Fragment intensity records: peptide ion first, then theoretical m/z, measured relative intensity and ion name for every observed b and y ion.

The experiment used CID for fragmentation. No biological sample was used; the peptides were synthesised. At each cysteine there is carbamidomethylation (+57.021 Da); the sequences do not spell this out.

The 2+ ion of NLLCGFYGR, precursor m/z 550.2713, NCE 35
175.119 8 y1
228.134 183 b2
232.140 40 y2
271.640 1 y4²⁺
300.150 1 y5²⁺
341.218 390 b3
380.166 12 y6²⁺
395.204 92 y3
436.708 129 y7²⁺
493.250 50 y8²⁺
501.249 245 b4
542.272 159 y4
558.270 44 b5
599.294 542 y5
705.339 31 b6
759.324 999 y6
868.402 28 b7
872.408 686 y7
925.424 10 b8
985.492 3 y8

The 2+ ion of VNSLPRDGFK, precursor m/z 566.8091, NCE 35
214.119 130 b2
294.181 31 y2
301.151 194 b3
334.198 4 b6²⁺
351.203 550 y3
360.195 37 y6²⁺
414.235 32 b4
416.737 51 y7²⁺
420.222 6 b8²⁺
460.253 280 y8²⁺
466.230 44 y4
493.756 25 b9²⁺
511.287 6 b5
517.275 509 y9²⁺
622.331 29 y5
667.389 47 b6
719.383 999 y6
782.416 762 b7
832.468 168 y7
839.437 32 b8
919.500 418 y8
986.505 245 b9
1033.542 24 y9

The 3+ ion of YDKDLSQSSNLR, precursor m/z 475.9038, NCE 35
175.119 31 y1
204.100 1 b3²⁺
245.143 19 y4²⁺
261.613 6 b4²⁺
279.098 149 b2
288.659 146 y5²⁺
318.155 15 b5²⁺
352.688 234 y6²⁺
361.671 141 b6²⁺
396.204 57 y7²⁺
402.246 230 y3
407.193 22 b3
425.701 424 b7²⁺
452.746 34 y8²⁺
469.217 89 b8²⁺
489.278 407 y4
512.733 29 b9²⁺
522.219 26 b4
569.754 14 b10²⁺
574.307 445 y10²⁺
576.310 999 y5
626.296 12 b11²⁺
631.820 252 y11²⁺
635.304 138 b5
704.369 125 y6
722.336 213 b6
791.401 10 y7
850.394 68 b7
937.426 5 b8
1019.512 1 y9
1024.458 2 b9
1138.501 2 b10